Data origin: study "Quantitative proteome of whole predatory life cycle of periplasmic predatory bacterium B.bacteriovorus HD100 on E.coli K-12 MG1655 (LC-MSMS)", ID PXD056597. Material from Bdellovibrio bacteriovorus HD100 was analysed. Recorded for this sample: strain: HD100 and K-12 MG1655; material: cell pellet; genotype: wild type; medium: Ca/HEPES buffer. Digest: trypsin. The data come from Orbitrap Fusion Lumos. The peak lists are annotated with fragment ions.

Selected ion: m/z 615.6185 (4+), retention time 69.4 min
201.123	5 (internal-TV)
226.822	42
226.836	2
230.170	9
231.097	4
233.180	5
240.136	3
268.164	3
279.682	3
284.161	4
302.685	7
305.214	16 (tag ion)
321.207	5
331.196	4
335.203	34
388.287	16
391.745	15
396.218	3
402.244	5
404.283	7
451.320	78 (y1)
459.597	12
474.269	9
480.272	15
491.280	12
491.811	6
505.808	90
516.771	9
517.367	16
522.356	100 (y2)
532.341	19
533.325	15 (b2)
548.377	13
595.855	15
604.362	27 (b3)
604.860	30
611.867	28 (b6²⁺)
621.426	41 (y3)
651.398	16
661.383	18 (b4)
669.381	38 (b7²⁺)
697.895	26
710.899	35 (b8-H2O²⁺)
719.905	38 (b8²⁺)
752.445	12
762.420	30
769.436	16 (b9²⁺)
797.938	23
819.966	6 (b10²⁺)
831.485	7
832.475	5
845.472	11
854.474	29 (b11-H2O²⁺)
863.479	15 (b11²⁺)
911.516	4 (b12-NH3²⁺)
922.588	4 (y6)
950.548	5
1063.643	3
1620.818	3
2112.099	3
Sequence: (tmtpro)-LDAGEK(tmtpro)DTVTSIVAK(tmtpro)
Conf.: very strong
Mods: a TMTpro tag on the N-terminus, a TMTpro tag on K6 and a TMTpro tag on K15 | Precursor mass error: -0.6 ppm | Explained intensity: 48% | Backbone bonds with an ion: 12 of 14 | Source protein: Porin (Bd0459, Q6MQK7) | Location: 248-262 | Organism: Bdellovibrio bacteriovorus | Neutral mass: 2458.445 Da